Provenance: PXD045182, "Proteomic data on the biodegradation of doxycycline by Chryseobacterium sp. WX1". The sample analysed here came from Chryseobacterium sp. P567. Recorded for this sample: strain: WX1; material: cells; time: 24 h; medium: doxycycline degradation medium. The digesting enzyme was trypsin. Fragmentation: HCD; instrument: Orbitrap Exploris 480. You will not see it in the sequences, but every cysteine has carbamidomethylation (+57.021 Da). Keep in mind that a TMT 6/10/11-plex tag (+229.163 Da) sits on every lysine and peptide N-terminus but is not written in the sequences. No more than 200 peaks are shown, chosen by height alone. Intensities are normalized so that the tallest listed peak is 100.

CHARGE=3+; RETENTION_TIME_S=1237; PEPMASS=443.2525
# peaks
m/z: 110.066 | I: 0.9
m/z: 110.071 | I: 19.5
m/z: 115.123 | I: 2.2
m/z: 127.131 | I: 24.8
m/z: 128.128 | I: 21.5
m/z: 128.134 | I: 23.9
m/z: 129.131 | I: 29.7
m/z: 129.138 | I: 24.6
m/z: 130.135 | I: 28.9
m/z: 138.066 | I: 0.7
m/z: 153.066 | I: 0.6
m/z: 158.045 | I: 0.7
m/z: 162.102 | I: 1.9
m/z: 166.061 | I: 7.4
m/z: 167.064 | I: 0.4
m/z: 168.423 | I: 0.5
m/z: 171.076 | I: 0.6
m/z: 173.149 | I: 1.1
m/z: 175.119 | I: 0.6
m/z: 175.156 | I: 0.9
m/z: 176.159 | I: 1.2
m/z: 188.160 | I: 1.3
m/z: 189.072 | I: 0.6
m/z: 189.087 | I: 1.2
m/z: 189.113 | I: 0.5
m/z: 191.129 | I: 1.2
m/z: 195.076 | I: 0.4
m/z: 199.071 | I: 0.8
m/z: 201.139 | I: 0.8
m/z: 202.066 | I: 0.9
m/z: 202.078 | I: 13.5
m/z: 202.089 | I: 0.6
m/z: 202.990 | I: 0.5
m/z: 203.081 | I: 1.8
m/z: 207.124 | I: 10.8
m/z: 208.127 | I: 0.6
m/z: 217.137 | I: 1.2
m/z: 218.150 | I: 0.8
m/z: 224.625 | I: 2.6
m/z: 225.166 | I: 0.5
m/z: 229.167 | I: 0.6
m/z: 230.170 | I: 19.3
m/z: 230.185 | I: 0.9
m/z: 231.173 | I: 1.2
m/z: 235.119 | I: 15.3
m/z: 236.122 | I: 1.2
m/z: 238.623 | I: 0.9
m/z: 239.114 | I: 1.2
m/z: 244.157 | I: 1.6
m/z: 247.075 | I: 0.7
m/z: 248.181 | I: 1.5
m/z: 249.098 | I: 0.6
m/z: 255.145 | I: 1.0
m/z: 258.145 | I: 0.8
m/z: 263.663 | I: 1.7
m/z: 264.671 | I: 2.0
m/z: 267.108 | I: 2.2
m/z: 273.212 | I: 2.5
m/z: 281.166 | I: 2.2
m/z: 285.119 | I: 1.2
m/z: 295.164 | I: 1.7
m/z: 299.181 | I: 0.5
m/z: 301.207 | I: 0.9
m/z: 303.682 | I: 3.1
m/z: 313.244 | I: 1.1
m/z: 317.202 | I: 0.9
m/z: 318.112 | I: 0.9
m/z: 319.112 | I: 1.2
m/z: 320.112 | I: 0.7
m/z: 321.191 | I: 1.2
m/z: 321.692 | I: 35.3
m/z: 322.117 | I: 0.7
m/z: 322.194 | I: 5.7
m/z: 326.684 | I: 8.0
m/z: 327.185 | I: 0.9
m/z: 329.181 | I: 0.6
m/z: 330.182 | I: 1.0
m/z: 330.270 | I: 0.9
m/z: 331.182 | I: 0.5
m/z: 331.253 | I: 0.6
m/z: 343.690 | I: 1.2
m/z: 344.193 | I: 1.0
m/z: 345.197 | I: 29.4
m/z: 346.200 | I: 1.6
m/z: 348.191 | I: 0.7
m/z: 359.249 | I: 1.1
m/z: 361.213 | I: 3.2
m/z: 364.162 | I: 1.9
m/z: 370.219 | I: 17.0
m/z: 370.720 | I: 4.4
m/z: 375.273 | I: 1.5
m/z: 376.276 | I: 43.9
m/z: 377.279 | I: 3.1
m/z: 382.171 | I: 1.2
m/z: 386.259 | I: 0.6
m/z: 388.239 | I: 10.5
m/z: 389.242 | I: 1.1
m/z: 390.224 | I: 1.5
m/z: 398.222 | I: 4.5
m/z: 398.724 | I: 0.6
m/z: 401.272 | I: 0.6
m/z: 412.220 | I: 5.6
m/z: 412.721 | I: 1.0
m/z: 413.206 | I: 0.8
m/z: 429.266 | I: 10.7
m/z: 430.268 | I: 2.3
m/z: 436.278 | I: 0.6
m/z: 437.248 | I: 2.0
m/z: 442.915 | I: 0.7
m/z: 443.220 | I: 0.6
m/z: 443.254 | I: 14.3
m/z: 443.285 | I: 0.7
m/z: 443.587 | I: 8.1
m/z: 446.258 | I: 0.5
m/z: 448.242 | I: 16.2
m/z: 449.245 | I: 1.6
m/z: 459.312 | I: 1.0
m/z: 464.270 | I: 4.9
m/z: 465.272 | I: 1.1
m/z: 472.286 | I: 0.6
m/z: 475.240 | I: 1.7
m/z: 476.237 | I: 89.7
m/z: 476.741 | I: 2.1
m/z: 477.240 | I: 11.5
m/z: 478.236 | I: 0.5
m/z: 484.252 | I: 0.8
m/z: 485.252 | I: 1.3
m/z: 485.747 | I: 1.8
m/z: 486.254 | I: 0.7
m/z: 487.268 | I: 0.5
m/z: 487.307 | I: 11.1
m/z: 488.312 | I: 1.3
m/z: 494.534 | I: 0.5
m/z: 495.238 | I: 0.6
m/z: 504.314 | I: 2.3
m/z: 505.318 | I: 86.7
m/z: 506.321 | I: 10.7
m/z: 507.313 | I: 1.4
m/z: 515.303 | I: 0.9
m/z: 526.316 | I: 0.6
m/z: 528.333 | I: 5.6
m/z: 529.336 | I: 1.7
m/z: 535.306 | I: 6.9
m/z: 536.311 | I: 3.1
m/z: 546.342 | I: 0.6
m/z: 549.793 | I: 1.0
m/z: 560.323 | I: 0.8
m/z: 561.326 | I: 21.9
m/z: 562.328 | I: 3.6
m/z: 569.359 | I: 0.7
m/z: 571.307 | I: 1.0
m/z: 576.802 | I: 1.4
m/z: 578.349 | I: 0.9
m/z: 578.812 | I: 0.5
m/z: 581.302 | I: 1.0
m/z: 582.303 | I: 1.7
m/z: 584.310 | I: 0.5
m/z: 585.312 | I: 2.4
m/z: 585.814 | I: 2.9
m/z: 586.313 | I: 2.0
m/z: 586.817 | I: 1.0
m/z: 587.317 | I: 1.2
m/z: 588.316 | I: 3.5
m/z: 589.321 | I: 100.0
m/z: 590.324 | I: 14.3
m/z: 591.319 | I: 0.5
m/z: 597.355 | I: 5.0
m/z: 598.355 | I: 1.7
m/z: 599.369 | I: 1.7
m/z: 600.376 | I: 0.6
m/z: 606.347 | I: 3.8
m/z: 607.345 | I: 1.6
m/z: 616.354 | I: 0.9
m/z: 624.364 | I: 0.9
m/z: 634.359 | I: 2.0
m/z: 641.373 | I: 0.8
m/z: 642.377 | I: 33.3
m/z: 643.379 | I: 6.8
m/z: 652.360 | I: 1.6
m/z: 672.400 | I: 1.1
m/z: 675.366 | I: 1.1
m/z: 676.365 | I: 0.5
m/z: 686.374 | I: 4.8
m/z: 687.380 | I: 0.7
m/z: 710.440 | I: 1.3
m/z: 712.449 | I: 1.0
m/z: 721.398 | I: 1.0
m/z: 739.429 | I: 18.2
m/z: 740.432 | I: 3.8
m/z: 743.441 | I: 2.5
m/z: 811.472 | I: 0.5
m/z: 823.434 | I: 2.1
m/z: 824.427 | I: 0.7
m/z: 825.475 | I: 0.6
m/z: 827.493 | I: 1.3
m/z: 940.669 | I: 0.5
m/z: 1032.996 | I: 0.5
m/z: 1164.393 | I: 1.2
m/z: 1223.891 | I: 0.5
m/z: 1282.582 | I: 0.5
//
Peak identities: 376.276 is y1; 505.318 is y2; 642.377 is y3; 321.692 is y3 2+; 739.429 is y4; 370.219 is y4 2+; 345.197 is b1; 476.237 is b2; 589.321 is b3; 686.374 is b4; 823.434 is b5; 412.220 is b5 2+; 359.249 is y1-NH3; 487.307 is y2-H2O; 244.157 is y2-H2O 2+; 624.364 is y3-H2O; 361.213 is y4-H2O 2+; 571.307 is b3-H2O; 317.202 is a1; 448.242 is a2; 561.326 is a3; 437.248 is precursor-H2O 3+; 443.254 is precursor 3+; 207.124 is PH-CO internal; 235.119 is PH internal; 239.114 is HE-CO internal; 249.098 is HE-H2O internal; 267.108 is HE internal; 364.162 is PHE internal; 110.071 is imm. H; 230.170 is intact tag; 127.131 is tag reporter; 128.128 is tag reporter; 128.134 is tag reporter; 129.131 is tag reporter; 129.138 is tag reporter; 130.135 is tag reporter; 208.127 is PH-CO internal isotope; 231.173 is intact tag isotope; 236.122 is PH internal isotope; 322.194 is y3 2+ isotope; 346.200 is b1 isotope; 370.720 is y4 2+ isotope; 377.279 is y1 isotope; 412.721 is b5 2+ isotope; 443.587 is precursor 3+ isotope; 449.245 is a2 isotope; 477.240 is b2 isotope; 488.312 is y2-H2O isotope; 506.321 is y2 isotope; 562.328 is a3 isotope; 590.324 is b3 isotope; 643.379 is y3 isotope; 687.380 is b4 isotope; 740.432 is y4 isotope
Best hit: DMIPHEK, 0.99
Calculated mass: 1326.7372 Da | Error: -1.1 ppm | Matched intensity: 79% | Residues whose order the peaks leave open: none